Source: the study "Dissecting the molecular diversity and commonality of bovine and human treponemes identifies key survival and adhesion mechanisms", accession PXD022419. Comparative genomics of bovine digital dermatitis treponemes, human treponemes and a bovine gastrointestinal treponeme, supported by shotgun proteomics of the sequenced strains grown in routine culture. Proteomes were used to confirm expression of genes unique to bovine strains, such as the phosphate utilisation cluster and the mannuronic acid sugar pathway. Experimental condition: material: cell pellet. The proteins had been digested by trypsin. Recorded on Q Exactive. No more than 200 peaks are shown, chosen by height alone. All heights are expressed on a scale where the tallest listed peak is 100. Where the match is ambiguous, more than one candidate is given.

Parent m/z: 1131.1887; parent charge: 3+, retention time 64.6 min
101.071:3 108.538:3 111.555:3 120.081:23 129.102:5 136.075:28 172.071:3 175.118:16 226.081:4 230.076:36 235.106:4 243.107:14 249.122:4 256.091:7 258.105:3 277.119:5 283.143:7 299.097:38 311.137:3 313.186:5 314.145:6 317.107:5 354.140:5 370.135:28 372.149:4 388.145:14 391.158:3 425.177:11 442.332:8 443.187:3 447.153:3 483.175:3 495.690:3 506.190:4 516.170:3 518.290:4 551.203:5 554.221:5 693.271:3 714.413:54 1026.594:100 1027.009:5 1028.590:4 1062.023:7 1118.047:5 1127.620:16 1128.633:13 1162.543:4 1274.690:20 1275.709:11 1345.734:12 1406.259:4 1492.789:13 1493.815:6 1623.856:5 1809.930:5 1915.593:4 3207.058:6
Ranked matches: {"NDSAYFENQAEAGNAGEMFAFTPSKPVTLER": "confident"}
Elemental formula: C148H219N39O51S | Monoisotopic mass: 3390.5463 Da | Bonds covered: 15 of 30 | Protein match: DUF4139 domain-containing protein (HMPREF9195_00629, A0AA87TFT8) | Protein positions: 340-370 | Measured neutral mass: 3390.544 Da
Assigned peaks:
101.071: Q immonium
120.081: F immonium
136.075: Y immonium
172.071: GN internal
175.118: y1
230.076: b2
235.106: AY internal
243.107: NQ internal
249.122: FT internal
258.105: EAG internal
277.119: FE internal
283.143: YF-CO internal
299.097: b3-H2O
311.137: YF internal
313.186: PSK internal
314.145: NQA internal
317.107: b3
354.140: ENQ-H2O internal
370.135: b4-H2O
372.149: ENQ internal
388.145: b4
391.158: FEN internal
443.187: ENQA internal
518.290: y4
551.203: b5
554.221: YFEN internal
714.413: y6
1026.594: y9
1062.023: y20++
1118.047: y21-NH3++
1127.620: y10
1128.633: y10 M+1
1274.690: y11
1345.734: y12
1492.789: y13
1623.856: y14
1809.930: y16